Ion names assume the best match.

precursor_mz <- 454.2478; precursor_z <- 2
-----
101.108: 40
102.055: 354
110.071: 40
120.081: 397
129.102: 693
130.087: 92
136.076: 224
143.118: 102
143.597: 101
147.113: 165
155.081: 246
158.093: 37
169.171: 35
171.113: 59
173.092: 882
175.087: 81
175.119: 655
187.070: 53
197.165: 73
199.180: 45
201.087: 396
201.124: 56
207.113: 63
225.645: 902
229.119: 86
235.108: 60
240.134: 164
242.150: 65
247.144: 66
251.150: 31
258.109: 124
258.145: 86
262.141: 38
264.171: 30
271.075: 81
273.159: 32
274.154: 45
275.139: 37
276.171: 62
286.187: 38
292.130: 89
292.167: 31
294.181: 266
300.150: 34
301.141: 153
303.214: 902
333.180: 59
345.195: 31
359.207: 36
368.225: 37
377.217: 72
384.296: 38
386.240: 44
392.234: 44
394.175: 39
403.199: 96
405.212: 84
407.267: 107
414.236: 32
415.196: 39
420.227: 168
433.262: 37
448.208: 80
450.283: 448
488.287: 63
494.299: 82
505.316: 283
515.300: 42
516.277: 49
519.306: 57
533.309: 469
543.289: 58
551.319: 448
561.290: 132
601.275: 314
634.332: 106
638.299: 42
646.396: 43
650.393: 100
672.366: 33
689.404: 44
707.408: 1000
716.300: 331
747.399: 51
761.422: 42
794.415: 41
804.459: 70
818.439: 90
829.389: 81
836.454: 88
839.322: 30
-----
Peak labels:
  101.108 K immonium
  102.055 E immonium
  120.081 F immonium
  129.102 y1-18
  130.087 y1-17
  147.113 y1
  173.092 a2
  201.087 b2
  240.134 int GSL-18
  258.109 b3
  258.145 int GSL
  276.171 y2-18
  294.181 y2
  405.212 int GSLF
  407.267 y3
  494.299 y4
  533.309 y5-18
  551.319 y5
  650.393 y6
  689.404 y7-18
  707.408 y7
  818.439 y8-18
  836.454 y8
Putative peptide: AEGVGSLFK [0.99]
Calculated monoisotopic mass: 906.4811 Da
Precursor mass error: -0.0 ppm
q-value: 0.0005
Protein: ADP,ATP carrier protein 2 (PET9, P18239)
Residues: 278-286
Protein's organism: Saccharomyces cerevisiae
Neutral mass: 906.481 Da
Residues whose order the peaks leave open: none

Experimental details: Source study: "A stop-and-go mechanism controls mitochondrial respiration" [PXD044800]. The sample was taken from Saccharomyces cerevisiae. The sample: material: mitochondria. The proteins underwent trypsin digestion. The instrument in this experiment was Orbitrap Exploris 480.